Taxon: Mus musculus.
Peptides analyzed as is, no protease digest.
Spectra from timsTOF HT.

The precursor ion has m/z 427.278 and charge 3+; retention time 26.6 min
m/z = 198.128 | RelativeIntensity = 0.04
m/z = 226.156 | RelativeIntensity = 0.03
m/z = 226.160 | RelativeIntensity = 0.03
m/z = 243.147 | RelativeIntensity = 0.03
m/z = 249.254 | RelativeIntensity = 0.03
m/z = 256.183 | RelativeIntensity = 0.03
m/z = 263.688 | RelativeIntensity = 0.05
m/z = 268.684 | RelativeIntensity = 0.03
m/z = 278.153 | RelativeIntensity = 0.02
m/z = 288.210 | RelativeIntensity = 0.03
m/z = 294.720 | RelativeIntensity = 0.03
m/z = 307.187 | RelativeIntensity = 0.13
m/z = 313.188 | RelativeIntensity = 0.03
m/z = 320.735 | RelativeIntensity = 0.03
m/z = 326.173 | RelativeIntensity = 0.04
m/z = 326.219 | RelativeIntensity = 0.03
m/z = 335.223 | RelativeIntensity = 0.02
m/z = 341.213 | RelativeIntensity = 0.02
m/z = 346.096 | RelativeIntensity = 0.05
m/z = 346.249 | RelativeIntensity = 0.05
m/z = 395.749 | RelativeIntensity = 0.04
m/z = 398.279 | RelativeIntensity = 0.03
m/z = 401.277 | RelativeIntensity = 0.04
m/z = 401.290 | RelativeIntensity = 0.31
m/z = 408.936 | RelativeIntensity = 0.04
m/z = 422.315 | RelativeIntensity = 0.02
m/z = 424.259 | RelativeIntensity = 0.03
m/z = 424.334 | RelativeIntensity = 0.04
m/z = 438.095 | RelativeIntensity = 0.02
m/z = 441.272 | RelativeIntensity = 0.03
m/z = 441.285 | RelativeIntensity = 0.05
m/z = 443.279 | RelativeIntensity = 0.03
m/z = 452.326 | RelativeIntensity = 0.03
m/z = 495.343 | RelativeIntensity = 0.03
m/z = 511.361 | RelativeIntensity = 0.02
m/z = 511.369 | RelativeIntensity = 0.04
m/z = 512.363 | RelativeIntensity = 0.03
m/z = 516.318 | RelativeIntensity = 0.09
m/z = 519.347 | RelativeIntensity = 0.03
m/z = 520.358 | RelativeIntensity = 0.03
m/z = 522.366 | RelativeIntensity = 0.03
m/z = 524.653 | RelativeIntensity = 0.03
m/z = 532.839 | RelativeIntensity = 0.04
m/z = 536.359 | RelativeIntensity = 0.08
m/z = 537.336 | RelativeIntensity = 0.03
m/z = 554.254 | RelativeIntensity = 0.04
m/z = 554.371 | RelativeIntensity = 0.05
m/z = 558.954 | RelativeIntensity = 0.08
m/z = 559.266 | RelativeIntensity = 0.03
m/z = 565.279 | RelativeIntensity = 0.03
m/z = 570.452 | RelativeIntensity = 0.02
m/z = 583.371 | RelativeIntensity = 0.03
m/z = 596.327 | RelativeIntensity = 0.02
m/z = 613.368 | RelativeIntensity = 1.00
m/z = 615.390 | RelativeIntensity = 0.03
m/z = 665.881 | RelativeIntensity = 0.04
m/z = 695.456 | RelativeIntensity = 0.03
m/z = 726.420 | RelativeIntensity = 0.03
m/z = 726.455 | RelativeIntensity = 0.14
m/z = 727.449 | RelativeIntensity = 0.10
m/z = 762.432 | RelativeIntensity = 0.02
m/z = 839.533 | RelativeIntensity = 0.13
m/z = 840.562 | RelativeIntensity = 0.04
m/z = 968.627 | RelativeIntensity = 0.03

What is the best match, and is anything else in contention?
KSPKILPDILR
Certainty: 0.99

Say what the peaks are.
401.290 y3, 516.318 y4, 613.368 y5, 307.187 y5^2, 726.455 y6, 839.533 y7, 532.839 y9^2, 313.188 b3, 441.285 b4, 554.371 b5, 424.259 b4-NH3, 536.359 b5-H2O, 537.336 b5-NH3, 268.684 b5-H2O^2, 226.156 internal PK, 326.173 internal LPD, 452.326 internal PKIL

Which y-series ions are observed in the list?
y3, y4, y5, y6, y7 and y9.

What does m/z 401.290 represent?
That's y3 at m/z 401.290, in other words the last 3 residues (ILR), charge 1+.